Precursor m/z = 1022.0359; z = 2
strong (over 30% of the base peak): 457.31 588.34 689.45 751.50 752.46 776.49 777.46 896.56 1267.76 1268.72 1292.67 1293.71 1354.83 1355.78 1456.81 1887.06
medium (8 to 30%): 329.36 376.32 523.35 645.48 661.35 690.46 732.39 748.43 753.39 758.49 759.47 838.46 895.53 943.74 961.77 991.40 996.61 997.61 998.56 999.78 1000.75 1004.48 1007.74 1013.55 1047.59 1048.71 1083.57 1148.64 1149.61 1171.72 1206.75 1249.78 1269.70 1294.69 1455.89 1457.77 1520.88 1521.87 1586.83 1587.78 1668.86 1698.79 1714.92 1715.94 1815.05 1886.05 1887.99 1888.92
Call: (+229.16)-VQMTSPSSTGSPMFK(+229.16), almost certain
Modifications: a TMT 6/10/11-plex tag on the N-terminus and a TMT 6/10/11-plex tag on K15
Calculated mass: 2042.0582 Da
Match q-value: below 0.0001
Source protein: Nuclear pore complex protein Nup153 (NUP153, P49790)
Fragment annotation: 329.36 = b1, 376.32 = y1, 457.31 = b2, 523.35 = y2, 588.34 = b3, 661.35 = a4, 689.45 = b4, 690.46 = b4 M+1, 748.43 = a5, 751.50 = y4, 752.46 = y4 M+1, 758.49 = b5-H2O, 776.49 = b5, 777.46 = b5 M+1, 838.46 = y5, 895.53 = y6, 996.61 = y7, 1047.59 = b8, 1048.71 = b8 M+1, 1083.57 = y8, 1148.64 = b9, 1249.78 = y10-H2O, 1267.76 = y10, 1292.67 = b11, 1293.71 = b11 M+1, 1354.83 = y11, 1455.89 = y12, 1520.88 = b13, 1586.83 = y13, 1714.92 = y14

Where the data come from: The sample was prepared from Homo sapiens. Enzyme used for proteolysis: trypsin. Instrument: Orbitrap Fusion, CID. Fragments were measured at unit resolution, so match them within 0.5 m/z.